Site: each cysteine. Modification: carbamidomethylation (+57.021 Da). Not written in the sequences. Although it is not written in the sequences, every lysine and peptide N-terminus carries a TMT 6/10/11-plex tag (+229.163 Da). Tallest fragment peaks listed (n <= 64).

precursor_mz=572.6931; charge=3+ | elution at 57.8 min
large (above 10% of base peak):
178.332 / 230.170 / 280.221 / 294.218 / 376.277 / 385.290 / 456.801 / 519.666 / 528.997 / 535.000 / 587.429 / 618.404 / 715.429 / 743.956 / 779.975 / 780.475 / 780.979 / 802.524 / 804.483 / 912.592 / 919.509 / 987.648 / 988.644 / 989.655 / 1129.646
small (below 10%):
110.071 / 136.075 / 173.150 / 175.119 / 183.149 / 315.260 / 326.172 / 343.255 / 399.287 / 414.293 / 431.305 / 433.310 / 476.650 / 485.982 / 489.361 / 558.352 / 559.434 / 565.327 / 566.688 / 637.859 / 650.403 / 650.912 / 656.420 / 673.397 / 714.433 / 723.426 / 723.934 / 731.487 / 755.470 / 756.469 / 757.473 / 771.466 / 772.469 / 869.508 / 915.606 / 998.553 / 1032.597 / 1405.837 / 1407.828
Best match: KPIDWKEL (high, 98%)
Mods: only the fixed ones; Molecular formula: C73[13C]12H137N14[15N]3O19; Monoisotopic mass: 1715.0590 Da; Precursor error: -0.9 ppm; Matched intensity: 41%; Cleavages seen: 5 of 7; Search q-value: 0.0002; Protein: Uracil-DNA glycosylase (UNG, P13051); Protein positions: 306-313; Taxon: Homo sapiens; Observed mass: 1715.057 Da; Order taken from the database: K6-L8
Labelled peaks: 618.404 = y3 +KEL, 804.483 = y4 +W, 919.509 = y5 +D, 1032.597 = y6 +I, 1129.646 = y7 +P, 565.327 = y7++, 587.429 = b1 +K, 294.218 = b1++, 399.287 = b3++ +PI, 912.592 = b4 +D, 456.801 = b4++, 559.434 = a1, 566.688 = p-H2O+++, 326.172 = int PID, 869.508 = int PIDWK, 998.553 = int PIDWKE, 230.170 = whole tag

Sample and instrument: Organism: Homo sapiens. Sample conditions: material: cultured cells. Peptides were produced with trypsin as the protease. Instrument used: Orbitrap Fusion Lumos. Fragmentation used: HCD.